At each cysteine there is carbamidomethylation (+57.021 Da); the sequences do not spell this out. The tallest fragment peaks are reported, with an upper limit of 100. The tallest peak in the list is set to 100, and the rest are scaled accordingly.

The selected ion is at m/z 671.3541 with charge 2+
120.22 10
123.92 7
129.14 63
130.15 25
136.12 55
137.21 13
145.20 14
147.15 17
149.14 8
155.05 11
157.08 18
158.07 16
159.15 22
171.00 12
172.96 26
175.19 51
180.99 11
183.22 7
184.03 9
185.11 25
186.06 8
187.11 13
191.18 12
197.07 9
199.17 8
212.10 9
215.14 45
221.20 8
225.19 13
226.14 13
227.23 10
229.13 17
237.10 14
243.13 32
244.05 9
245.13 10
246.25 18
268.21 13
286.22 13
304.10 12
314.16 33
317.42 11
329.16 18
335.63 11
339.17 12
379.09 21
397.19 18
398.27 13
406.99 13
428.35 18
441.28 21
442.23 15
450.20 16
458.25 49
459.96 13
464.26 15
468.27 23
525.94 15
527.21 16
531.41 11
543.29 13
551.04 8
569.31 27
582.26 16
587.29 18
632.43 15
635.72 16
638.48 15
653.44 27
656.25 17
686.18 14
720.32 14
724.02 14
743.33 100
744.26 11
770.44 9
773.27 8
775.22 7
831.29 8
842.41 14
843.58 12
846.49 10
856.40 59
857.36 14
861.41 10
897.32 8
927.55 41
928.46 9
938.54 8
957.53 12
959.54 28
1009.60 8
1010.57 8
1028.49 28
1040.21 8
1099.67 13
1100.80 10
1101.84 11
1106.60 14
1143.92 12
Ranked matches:
1. ELATALGVEPGER (0.99)
Chemical formula: C57H96N16O21; Monoisotopic mass: 1340.6936 Da; Share of listed intensity explained: 37%; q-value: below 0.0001; Protein match: UDP-N-acetylenolpyruvoylglucosamine reductase (murB, A0QQZ3); Location: 200-212; Protein's organism: Mycolicibacterium smegmatis; Order taken from the database: E1-L2, G7-V8, P10-G11
Fragment assignments: 157.08 -> y1-H2O | 175.19 -> y1 | 215.14 -> a2 | 225.19 -> b2-H2O | 243.13 -> b2 | 286.22 -> a3 | 304.10 -> y2 | 314.16 -> b3 | 397.19 -> b4-H2O | 458.25 -> y4 | 464.26 -> y9++ | 468.27 -> b5-H2O | 569.31 -> y5-H2O | 587.29 -> y5 | 743.33 -> y7 | 744.26 -> y7 13C | 856.40 -> y8 | 857.36 -> y8 13C | 927.55 -> y9 | 928.46 -> y9 13C | 1028.49 -> y10 | 1099.67 -> y11 | 1100.80 -> y11 13C

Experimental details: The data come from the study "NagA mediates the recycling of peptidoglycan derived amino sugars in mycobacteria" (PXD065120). Sample from Mycolicibacterium smegmatis. Experimental condition: material: whole cells; medium: Middlebrook 7H9; time: mid-exponential phase (OD600 0.8); genotype: nagA deletion mutant. Peptides were generated by digestion with trypsin. Analysis was carried out on Orbitrap Fusion. Fragment masses are of low resolution, good to about 0.5 m/z.